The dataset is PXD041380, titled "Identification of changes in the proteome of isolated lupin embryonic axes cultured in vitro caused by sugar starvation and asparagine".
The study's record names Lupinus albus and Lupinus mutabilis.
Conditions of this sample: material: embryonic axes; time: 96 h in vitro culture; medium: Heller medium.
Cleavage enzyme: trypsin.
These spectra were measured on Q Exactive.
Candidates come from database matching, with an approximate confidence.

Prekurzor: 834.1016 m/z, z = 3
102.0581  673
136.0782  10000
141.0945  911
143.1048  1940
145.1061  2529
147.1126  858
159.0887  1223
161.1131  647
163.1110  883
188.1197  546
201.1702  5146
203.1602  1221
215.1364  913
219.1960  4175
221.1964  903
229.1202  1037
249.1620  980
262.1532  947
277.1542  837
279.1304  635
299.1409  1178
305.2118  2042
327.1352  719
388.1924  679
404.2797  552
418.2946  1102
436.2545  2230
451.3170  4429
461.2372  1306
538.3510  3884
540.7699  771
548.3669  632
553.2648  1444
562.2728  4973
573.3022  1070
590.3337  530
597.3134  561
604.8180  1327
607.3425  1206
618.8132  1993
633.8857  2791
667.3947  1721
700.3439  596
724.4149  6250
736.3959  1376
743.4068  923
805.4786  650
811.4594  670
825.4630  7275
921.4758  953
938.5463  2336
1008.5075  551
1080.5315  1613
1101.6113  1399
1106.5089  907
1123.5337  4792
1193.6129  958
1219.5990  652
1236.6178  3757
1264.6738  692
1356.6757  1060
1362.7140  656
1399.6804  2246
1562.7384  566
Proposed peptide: M(+15.99)K(+304.21)EGQNDIYYITGESK(+304.21), 99%
PTMs: oxidation on M1, an iTRAQ 8-plex tag on K2 and an iTRAQ 8-plex tag on K16
Calculated mass: 2499.2777 Da
Error: +2.1 ppm
Explained intensity: 58%
Precursor neutral mass: 2499.283 Da
Order taken from the database: M1-N6
Ions assigned:
451.3170,y(1)
538.3510,y(2)
667.3947,y(3)
724.4149,y(4)
825.4630,y(5)
938.5463,y(6)
1101.6113,y(7)
1264.6738,y(8)
1008.5075,b(6)
1123.5337,b(7)
562.2728,b(7)²⁺
1236.6178,b(8)
618.8132,b(8)²⁺
1399.6804,b(9)
700.3439,b(9)²⁺
1562.7384,b(10)
1106.5089,b(7)-NH3
553.2648,b(7)-H2O²⁺
1219.5990,b(8)-NH3
229.1202,int(DI)
249.1620,int(IY-CO)
277.1542,int(IY)
299.1409,int(YY-CO)
327.1352,int(YY)
136.0782,Y immonium
305.2118,cleaved tag